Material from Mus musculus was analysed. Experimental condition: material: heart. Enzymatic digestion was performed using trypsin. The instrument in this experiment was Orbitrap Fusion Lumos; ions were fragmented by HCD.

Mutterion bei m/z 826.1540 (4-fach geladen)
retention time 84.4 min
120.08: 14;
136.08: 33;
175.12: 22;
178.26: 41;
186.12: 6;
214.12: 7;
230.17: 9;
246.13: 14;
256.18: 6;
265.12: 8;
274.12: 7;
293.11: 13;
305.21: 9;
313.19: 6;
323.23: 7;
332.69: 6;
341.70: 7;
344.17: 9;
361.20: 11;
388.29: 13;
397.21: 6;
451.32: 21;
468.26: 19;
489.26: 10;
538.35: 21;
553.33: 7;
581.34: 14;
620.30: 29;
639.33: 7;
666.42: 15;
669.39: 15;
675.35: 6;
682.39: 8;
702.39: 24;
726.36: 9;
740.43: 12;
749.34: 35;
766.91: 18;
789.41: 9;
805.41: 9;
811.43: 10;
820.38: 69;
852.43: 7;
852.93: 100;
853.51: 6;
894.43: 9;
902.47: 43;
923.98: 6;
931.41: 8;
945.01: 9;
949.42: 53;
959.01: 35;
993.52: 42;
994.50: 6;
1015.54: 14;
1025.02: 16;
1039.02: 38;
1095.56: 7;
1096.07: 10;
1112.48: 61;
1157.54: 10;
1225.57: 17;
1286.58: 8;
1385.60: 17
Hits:
* RVPDITEC(cam)K(tmtpro)EGDVLC(cam)IYEAEMQWR (almost certain, 99%)
Mods: carbamidomethylation on C8, a TMTpro tag on K9 and carbamidomethylation on C15
Chemical formula: C136[13C]7H226N36[15N]2O45S3
Monoisotopic mass: 3300.5902 Da
Intensity explained: 69%
Backbone bonds with an ion: 19 of 23
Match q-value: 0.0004
Precursor neutral mass: 3300.587 Da
Stretches of unproven order: R1-V2, P3-D4, C8-K9, G11-D12
Assignments: {"120.08": "b2-NH3++", "136.08": "Imm-Y", "175.12": "y1+", "246.13": "internal LC(cam)-CO", "256.18": "b2+", "265.12": "internal YE-CO", "274.12": "internal LC(cam)", "293.11": "internal YE", "305.21": "whole tag", "332.69": "b6-H2O++", "341.70": "b6++", "344.17": "y2-NH3+", "361.20": "y2+", "397.21": "b7-H2O++", "468.26": "b4+", "489.26": "y3+", "581.34": "b5+", "620.30": "y4+", "682.39": "b6+", "702.39": "b9++", "749.34": "y5+", "766.91": "b10++", "811.43": "b7+", "820.38": "y6+", "852.93": "b12++", "902.47": "b13++", "931.41": "y7-H2O+", "949.42": "y7+", "959.01": "b14++", "1039.02": "b15++", "1095.56": "b16++", "1096.07": "b16++ M+1", "1112.48": "y8+", "1225.57": "y9+", "1385.60": "y10+"}